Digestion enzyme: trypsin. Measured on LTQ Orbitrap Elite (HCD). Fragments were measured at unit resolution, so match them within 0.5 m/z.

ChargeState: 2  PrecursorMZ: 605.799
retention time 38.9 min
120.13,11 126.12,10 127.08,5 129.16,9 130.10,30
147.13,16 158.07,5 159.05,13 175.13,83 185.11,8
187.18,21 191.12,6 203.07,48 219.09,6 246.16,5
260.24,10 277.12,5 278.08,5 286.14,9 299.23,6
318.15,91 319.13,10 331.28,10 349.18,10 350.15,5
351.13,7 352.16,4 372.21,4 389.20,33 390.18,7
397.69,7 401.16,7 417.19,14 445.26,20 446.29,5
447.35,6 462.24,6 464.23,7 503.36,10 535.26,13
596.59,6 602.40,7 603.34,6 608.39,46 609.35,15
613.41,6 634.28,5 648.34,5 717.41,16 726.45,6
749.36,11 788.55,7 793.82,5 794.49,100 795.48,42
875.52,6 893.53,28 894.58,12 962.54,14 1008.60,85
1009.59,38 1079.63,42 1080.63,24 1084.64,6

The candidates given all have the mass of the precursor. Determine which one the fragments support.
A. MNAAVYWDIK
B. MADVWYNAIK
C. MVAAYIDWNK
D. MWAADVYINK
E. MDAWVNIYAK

Which one? B, MADVWYNAIK. Matches (b and y ions) = 6 for A, 15 for B, 3 for C, 7 for D and 8 for E.

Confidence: 0.99
Peak annotations: 129.16 (y1-H2O+); 130.10 (y1-NH3+); 147.13 (y1+); 159.05 (imm(W)); 175.13 (a2+); 185.11 (b2-H2O+); 203.07 (b2+); 260.24 (y2+); 318.15 (b3+); 331.28 (y3+); 389.20 (a4+); 397.69 (y6++); 417.19 (b4+); 445.26 (y4+); 446.29 (y4+ 13C); 447.35 (y7++); 603.34 (b5+); 608.39 (y5+); 609.35 (y5+ 13C); 794.49 (y6+); 795.48 (y6+ 13C); 875.52 (y7-H2O+); 893.53 (y7+); 894.58 (y7+ 13C); 1008.60 (y8+); 1009.59 (y8+ 13C); 1079.63 (y9+); 1080.63 (y9+ 13C)